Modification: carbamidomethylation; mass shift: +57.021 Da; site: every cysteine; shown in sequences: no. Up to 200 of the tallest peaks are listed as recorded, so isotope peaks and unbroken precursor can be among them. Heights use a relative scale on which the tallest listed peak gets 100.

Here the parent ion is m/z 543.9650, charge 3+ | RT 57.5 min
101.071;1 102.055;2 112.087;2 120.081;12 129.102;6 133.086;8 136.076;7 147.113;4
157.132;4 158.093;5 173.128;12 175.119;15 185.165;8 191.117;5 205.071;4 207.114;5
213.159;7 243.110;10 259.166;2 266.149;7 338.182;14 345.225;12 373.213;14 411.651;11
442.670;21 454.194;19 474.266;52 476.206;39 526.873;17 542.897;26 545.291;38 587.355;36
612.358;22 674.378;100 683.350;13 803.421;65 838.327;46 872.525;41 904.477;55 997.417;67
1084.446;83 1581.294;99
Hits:
- VNQIGTITESIEAVR	0.99
Formula: C69H120N20O25
Theoretical neutral mass: 1628.8733 Da
Bond coverage: 7 of 14
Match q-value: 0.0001
Order not shown by the fragments: V1-I7, A13-V14
Ion assignments: 674.378 = y6; 803.421 = y7; 904.477 = y8; 474.266 = y4; 587.355 = y5; 175.119 = y1; 345.225 = y3; 158.093 = y1-17; 102.055 = E immonium; 112.087 = R-17 immonium; 101.071 = Q immonium

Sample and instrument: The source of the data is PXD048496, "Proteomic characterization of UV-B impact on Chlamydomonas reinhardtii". In terms of species, the sample is from Chlamydomonas reinhardtii. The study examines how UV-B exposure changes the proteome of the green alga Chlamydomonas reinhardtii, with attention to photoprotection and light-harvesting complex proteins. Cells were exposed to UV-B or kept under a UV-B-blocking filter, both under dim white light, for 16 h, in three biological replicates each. Sample details: material: cells, membrane-enriched pellet; treatment: control (UV-B blocked); time: 16 h; medium: High Salt Medium. The protein sample was treated with trypsin for digestion. What were the spectra measured on? Q Exactive HF.